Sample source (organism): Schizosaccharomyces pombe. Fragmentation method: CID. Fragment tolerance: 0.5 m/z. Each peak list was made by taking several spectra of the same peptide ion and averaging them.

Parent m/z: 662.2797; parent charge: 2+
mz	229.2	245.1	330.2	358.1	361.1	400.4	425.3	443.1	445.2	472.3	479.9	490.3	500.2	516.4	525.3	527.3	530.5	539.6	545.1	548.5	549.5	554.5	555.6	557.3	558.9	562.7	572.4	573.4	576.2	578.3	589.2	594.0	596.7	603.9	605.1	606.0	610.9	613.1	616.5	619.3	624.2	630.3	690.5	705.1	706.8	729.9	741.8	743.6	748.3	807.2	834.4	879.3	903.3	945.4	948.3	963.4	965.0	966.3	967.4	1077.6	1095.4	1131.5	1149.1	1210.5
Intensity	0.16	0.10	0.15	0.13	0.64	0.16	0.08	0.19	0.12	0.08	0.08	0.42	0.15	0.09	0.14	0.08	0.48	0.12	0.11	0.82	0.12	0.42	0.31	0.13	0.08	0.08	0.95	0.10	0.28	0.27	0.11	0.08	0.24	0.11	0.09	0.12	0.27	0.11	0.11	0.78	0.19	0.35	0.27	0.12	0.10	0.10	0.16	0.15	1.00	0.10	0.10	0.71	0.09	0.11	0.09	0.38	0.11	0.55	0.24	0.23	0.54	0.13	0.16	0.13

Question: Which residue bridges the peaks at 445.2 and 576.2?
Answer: Here the gap is 131.0, a match for methionine (M) with its residue mass of 131.0.

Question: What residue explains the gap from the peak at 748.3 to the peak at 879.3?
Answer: The gap amounts to 131.0; the matching residue is methionine (M) at residue mass 131.0.

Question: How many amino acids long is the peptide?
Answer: Number of residues: 10.

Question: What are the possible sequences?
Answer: IDESMEEEWR
ID confidence: 99%
Other candidates: none close

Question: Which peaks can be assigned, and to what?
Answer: 229.2 is b2+; 330.2 is a3+; 358.1 is b3+; 361.1 is y2+; 445.2 is b4+; 490.3 is y3+; 548.5 is y8++; 576.2 is b5+; 606.0 is y9++; 619.3 is y4+; 705.1 is b6+; 748.3 is y5+; 834.4 is b7+; 879.3 is y6+; 945.4 is b8-H2O+; 963.4 is b8+; 966.3 is y7+; 967.4 is y7+ isotope; 1095.4 is y8+; 1210.5 is y9+

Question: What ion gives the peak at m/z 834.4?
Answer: That's b7+ at m/z 834.4, in other words the first 7 residues (IDESMEE), charge 1+.